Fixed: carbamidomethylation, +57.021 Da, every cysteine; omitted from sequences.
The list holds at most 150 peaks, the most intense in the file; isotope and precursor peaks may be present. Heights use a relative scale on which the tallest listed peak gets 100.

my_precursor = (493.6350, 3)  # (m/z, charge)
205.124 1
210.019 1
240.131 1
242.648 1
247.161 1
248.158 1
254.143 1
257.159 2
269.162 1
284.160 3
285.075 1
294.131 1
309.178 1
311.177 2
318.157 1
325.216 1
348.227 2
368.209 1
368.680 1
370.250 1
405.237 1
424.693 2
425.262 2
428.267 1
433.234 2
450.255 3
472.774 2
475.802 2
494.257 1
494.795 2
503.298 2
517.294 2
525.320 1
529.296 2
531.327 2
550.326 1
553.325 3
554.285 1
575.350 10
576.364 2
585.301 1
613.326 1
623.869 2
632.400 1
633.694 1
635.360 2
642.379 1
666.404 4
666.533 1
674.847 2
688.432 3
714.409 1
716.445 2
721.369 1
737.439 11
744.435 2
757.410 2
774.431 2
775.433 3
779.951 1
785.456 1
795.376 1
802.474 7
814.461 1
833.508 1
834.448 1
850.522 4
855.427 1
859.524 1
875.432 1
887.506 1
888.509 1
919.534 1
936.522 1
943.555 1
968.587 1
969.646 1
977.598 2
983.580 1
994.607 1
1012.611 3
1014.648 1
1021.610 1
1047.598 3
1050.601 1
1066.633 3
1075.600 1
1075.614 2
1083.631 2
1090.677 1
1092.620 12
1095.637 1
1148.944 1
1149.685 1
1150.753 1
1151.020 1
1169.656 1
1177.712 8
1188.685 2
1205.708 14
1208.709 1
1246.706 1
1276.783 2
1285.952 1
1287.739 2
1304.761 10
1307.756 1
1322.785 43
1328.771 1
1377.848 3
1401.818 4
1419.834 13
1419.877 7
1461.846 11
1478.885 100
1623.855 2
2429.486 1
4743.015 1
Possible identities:
1) RPGRPLNITSLVR - secure
Modified residues: none
Formula: C64H115N23O17
Monoisotopic mass: 1477.8841 Da
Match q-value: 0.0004
Observed mass: 1477.883 Da
Stretches of unproven order: P2-G3, P5-L6
Peak labels: 257.159 y2-NH3, 311.177 b3, 450.255 b4-NH3, 503.298 b9²⁺, 575.350 y5, 635.360 internal-PGRPLN, 688.432 y6, 774.431 b7-NH3, 785.456 y7-NH3, 802.474 y7, 994.607 y9-H2O, 1012.611 y9, 1075.600 b10-NH3, 1092.620 b10, 1177.712 a11, 1188.685 b11-NH3, 1205.708 b11, 1208.709 y11-NH3, 1276.783 a12, 1287.739 b12-NH3, 1304.761 b12, 1322.785 y12, 1478.885 p

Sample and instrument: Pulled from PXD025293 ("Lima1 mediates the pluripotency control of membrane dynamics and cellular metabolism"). Sample organism: Mus musculus. Sample details: treatment: proximity-dependent biotinylation of Lima1 interactors; extract: anti-biotin antibody enrichment of biotinylated peptides. Digest: trypsin. MS/MS acquired on timsTOF Pro. Fragment peaks have been charge-reduced to 1+ wherever their charge could be determined.